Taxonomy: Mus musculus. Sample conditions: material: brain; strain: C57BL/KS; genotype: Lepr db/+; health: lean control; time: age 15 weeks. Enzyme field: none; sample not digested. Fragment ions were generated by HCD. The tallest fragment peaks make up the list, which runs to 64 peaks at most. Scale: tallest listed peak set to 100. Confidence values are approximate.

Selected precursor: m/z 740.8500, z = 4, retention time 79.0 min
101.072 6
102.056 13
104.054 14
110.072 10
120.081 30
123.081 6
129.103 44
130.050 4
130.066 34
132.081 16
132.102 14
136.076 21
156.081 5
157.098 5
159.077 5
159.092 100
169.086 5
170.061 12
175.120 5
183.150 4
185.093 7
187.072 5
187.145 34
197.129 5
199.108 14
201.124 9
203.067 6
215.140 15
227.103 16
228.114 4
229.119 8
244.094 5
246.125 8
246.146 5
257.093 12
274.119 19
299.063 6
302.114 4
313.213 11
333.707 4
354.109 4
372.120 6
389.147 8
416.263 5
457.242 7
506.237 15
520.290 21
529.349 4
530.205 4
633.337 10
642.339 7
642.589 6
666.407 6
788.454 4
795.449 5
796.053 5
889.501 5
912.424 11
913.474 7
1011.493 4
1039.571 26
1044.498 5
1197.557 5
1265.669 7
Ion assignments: 101.07 (imm. Q), 102.06 (imm. E), 104.05 (imm. M), 110.07 (imm. H), 120.08 (imm. F), 159.09 (imm. W), 175.12 (y1), 246.13 (a2), 274.12 (b2), 333.71 (y5++), 389.15 (b3), 416.26 (y3), 520.29 (y8++), 529.35 (y4), 633.34 (y10++), 666.41 (y5), 795.45 (y6), 796.05 (y20+++), 1039.57 (y8), 1265.67 (y10)
Peptide call: WSDWSDSDQIKEAM(ox)PEPFEHLLQR - probable
PTMs: oxidation on M14; Formula: C131H190N34O43S; Mass error: +8.8 ppm; Backbone bonds with an ion: 10 of 23; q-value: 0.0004; Protein's organism: Mus musculus